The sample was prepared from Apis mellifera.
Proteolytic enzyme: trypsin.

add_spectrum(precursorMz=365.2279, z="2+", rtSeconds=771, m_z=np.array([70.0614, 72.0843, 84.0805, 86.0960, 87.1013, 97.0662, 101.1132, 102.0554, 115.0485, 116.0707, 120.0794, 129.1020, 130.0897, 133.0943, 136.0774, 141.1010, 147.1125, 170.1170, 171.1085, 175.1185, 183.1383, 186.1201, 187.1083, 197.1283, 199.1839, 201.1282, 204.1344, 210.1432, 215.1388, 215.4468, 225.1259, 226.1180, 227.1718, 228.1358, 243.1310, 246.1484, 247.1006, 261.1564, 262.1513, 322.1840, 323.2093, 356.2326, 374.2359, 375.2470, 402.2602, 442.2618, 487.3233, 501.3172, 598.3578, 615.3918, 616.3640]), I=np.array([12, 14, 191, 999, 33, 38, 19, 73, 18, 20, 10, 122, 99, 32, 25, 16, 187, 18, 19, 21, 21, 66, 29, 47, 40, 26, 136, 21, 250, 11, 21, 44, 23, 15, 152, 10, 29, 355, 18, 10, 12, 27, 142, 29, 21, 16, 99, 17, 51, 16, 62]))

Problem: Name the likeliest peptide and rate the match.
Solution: IELLGGK, 0.98

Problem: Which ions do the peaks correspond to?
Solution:
- Imm-L/I, 86.0960
- y3, 261.1564
- a2, 215.1388
- Imm-K-17, 84.0805
- y1, 147.1125
- b2, 243.1310
- y4, 374.2359
- y2, 204.1344
- y1-18, 129.1020
- y5, 487.3233
- Imm-E, 102.0554
- y2-18, 186.1201
- y6, 616.3640
- y6-18, 598.3578
- int LL-28, 199.1839
- Imm-L/I M+1, 87.1013
- y2-17, 187.1083
- y4-18, 356.2326
- int LL, 227.1718
- b2-18, 225.1259
- int LG, 171.1085
- int GG, 115.0485
- int LGG, 228.1358

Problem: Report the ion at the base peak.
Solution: m/z 86.0960 = Imm-L/I; the immonium ion of leucine or isoleucine.

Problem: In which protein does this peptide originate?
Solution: fumarate hydratase (LOC724321, A0A7M7MPS0), residues 162 to 168.

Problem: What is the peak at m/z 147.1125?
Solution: The peak at m/z 147.1125 is assigned to y1, which represents the last residue (K), charge 1+.

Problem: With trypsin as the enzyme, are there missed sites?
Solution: No site was missed.